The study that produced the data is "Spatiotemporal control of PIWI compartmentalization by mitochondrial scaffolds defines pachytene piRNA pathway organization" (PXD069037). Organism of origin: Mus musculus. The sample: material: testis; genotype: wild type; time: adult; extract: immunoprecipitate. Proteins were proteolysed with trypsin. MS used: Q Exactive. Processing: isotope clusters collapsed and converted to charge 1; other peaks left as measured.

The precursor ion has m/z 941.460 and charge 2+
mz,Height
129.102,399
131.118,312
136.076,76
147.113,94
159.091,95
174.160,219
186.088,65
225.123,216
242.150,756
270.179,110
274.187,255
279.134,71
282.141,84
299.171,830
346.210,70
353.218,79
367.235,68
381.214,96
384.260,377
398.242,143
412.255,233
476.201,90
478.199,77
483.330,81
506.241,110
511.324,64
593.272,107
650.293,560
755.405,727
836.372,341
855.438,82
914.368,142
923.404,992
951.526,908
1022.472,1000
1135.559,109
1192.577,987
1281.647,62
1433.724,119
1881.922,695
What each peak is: 274.187 -> y2+, 755.405 -> y7+, 914.368 -> b9-NH3+, 951.526 -> y9+, 1281.647 -> y12+, 1881.922 -> precursor+
ID: QATQGDCNIPVPPATDVR
Confidence in the match: tentative, 60%
Other contenders: another sequence or form, tentative, 40%
Observed mass: 1880.905 Da